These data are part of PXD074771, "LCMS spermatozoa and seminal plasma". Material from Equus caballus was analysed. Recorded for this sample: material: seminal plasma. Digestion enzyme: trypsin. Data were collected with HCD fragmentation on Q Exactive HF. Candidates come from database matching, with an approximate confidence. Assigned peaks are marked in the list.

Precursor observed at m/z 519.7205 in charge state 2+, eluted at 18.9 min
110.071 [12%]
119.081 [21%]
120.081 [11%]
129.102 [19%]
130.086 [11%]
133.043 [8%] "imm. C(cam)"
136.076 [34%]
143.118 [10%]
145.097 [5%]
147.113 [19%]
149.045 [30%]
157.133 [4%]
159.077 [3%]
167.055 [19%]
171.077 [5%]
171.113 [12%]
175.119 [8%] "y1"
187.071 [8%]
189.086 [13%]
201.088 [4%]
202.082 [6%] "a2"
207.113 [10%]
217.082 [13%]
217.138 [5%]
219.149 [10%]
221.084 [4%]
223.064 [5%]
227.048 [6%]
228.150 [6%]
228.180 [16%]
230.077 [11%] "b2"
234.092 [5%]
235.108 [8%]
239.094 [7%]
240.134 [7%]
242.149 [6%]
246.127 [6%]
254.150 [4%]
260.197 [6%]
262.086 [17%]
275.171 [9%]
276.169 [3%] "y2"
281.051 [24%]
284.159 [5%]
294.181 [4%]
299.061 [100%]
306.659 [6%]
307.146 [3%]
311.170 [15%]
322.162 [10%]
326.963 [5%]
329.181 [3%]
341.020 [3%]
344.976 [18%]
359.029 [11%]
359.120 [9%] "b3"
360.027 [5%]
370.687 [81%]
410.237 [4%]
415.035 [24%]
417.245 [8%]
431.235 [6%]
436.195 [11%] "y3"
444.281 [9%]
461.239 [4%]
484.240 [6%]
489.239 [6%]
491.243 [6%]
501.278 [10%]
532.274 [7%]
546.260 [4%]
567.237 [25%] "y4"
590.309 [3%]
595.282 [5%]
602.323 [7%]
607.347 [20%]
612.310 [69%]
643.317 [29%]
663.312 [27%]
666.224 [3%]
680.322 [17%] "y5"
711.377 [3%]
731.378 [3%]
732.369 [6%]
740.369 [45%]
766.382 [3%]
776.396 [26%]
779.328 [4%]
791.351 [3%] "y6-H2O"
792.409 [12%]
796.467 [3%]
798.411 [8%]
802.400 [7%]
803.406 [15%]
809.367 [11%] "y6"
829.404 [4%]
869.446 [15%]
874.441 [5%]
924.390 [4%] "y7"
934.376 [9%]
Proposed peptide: NDELMC(cam)TR - 0.90
Elemental formula: C39H67N13O16S2 | Theoretical neutral mass: 1037.4270 Da | Error: -0.5 ppm | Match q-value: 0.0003 | Protein match: Serine peptidase inhibitor Kazal type 5 (SPINK5, F6W1Z1) | Position in protein: 855-862 | Observed mass: 1037.426 Da | Residues whose order the peaks leave open: none